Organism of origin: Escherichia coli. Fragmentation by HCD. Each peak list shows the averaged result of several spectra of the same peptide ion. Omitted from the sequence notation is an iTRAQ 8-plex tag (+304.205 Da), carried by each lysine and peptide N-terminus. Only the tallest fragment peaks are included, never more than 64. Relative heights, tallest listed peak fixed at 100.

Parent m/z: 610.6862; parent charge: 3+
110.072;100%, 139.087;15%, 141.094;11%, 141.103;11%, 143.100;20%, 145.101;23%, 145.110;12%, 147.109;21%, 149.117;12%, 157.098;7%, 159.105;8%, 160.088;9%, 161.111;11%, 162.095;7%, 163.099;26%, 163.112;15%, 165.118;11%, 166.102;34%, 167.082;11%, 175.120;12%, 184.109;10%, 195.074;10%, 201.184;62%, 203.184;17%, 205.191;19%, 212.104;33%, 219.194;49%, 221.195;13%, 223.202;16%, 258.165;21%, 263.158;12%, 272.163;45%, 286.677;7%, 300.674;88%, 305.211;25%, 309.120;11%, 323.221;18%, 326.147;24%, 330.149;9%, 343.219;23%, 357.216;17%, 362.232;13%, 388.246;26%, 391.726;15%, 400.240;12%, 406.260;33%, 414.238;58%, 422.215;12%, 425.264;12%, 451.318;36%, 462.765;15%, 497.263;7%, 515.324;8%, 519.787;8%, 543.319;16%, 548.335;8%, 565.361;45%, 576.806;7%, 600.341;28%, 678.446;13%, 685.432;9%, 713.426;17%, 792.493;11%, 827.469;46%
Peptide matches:
* THGLNPNNLNK: 99%
Modifications: only the fixed ones | Calculated monoisotopic mass: 1829.0369 Da | Explained intensity: 53% | Bonds covered: 10 of 10 | Protein: Phosphoenolpyruvate synthase regulatory protein (ppsR, P0A8A4) | Residues: 115-125 | Protein's organism: Escherichia coli
Identified fragments: 110.072 [H immonium]; 184.109 [internal-NP-CO]; 212.104 [internal-NP]; 263.158 [b2-H2O++]; 272.163 [b2++]; 300.674 [b3++]; 305.211 [tag ion]; 326.147 [internal-NPN]; 357.216 [b4++]; 406.260 [b1]; 414.238 [b5++]; 422.215 [internal-HGLN]; 451.318 [y1]; 462.765 [b6++]; 515.324 [a2]; 519.787 [b7++]; 543.319 [b2]; 548.335 [y2-NH3]; 565.361 [y2]; 576.806 [b8++]; 600.341 [b3]; 678.446 [y3]; 685.432 [a4]; 713.426 [b4]; 792.493 [y4]; 827.469 [b5]